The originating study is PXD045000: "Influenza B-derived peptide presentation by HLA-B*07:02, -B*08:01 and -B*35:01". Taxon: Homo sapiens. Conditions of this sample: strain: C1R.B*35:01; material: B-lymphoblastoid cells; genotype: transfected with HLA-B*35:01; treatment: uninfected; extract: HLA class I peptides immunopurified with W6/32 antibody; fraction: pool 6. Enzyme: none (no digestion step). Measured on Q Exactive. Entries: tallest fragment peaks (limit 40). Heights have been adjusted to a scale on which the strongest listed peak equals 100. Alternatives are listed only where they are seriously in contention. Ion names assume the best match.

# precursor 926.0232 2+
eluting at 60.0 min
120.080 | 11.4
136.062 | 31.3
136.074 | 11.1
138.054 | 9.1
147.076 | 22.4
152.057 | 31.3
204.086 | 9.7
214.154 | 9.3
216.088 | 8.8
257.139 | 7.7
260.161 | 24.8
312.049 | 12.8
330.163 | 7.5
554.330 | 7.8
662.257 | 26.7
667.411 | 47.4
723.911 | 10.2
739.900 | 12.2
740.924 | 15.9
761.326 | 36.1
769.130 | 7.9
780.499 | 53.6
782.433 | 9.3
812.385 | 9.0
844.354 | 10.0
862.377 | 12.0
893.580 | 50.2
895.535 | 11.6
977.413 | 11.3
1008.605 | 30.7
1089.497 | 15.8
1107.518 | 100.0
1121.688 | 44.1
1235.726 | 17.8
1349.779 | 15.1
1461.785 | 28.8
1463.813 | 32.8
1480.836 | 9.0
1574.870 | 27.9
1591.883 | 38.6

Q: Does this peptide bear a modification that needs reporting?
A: No, there is none to report.

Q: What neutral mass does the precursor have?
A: Taking the proton mass 1.00728 off the m/z and then multiplying by 2 gives 1850.032 Da.

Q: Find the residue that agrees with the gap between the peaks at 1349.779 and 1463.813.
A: The distance between the peaks is 114.034, which fits the residue mass of asparagine (N), 114.043.

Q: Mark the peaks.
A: 147.076 y1 +Q, 260.161 y2 +I, 667.411 b6, 780.499 b7 +I, 893.580 b8 +L, 1008.605 b9 +D, 1121.688 b10 +L, 1235.726 b11 +N, 1349.779 b12 +N, 1463.813 b13 +N, 1591.883 b14 +Q, 723.911 b13-17^2+, 1574.870 b14-17, 554.330 internal-PKSIQ

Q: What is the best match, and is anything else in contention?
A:
  LPKSIQILDLNNNQIQ: confident

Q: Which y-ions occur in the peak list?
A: y1 and y2.